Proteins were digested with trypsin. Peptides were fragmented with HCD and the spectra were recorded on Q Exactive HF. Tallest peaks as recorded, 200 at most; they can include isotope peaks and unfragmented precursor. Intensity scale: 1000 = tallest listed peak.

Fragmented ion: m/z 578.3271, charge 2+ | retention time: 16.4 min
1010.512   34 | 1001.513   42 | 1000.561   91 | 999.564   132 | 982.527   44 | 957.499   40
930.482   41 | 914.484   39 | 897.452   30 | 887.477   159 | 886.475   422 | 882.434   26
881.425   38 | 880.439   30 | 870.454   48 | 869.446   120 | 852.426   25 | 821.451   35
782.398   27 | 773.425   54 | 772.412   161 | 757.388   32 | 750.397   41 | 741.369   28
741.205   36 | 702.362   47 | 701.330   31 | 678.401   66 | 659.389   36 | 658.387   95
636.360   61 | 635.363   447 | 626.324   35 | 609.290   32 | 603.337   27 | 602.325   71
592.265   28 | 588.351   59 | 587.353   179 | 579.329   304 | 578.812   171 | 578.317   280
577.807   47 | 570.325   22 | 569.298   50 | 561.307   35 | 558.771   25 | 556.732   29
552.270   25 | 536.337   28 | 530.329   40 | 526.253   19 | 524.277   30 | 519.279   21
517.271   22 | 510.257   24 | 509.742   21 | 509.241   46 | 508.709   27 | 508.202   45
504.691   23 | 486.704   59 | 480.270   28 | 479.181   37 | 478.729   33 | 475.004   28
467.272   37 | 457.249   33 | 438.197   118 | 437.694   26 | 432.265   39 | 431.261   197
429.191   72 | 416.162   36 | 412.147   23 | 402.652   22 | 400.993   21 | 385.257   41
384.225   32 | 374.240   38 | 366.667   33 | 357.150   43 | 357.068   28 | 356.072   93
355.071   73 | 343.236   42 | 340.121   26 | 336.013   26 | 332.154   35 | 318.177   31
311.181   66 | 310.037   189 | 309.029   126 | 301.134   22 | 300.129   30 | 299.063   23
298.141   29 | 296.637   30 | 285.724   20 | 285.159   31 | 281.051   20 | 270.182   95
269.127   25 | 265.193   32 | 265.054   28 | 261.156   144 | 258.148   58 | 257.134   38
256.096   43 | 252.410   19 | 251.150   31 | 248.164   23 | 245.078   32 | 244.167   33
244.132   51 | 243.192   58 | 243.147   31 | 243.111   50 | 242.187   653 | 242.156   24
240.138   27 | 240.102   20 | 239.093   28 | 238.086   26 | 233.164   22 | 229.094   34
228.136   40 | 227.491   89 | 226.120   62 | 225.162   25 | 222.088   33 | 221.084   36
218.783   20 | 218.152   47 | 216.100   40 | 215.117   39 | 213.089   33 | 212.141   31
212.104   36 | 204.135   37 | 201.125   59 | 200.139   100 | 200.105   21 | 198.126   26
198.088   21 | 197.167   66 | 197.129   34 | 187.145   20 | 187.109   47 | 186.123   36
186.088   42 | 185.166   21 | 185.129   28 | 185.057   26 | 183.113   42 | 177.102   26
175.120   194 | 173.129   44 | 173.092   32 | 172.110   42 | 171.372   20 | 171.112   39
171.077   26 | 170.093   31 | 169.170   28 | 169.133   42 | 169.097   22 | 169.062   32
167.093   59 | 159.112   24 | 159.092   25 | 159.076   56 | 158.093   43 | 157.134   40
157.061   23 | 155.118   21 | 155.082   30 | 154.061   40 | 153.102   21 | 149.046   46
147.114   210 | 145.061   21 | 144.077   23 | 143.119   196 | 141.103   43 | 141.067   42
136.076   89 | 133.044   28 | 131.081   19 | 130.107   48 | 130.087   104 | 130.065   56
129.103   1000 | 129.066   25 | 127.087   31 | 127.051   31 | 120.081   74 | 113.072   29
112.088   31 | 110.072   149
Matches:
  (cam)-VLNNAGVGLNK	90%
Chemical formula: C49H86N16O16
Monoisotopic mass: 1154.6408 Da
Mass error: -1.0 ppm
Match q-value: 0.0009
Precursor neutral mass: 1154.640 Da
Order not shown by the fragments: none
Peak annotations: int. AG (129.066) | a_1 (129.103) | y_1-NH3 (130.087) | a_1 isotope (130.107) | int. GL-CO (143.119) | y_1 (147.114) | int. NA-CO (158.093) | int. GL (171.112) | int. NA (186.088) | int. LN-CO (200.139) | int. LN (228.136) | int. NN (229.094) | a_2 (242.187) | int. NAG (243.111) | y_2-H2O (243.147) | a_2 isotope (243.192) | y_2-NH3 (244.132) | y_2 (261.156) | b_2 (270.182) | int. NNA (300.129) | int. NNAG (357.150) | y_3 (374.240) | b_3 (384.225) | y_4 (431.261) | y_4 isotope (432.265) | y_5 (530.329) | b_5 (569.298) | y_6-NH3 (570.325) | y_6 (587.353) | y_6 isotope (588.351) | b_6 (626.324) | y_7 (658.387) | y_7 isotope (659.389) | y_9-NH3 (869.446) | y_9-NH3 isotope (870.454) | y_9 (886.475) | y_9 isotope (887.477) | y_10-NH3 (982.527) | y_10 (999.564) | y_10 isotope (1000.561)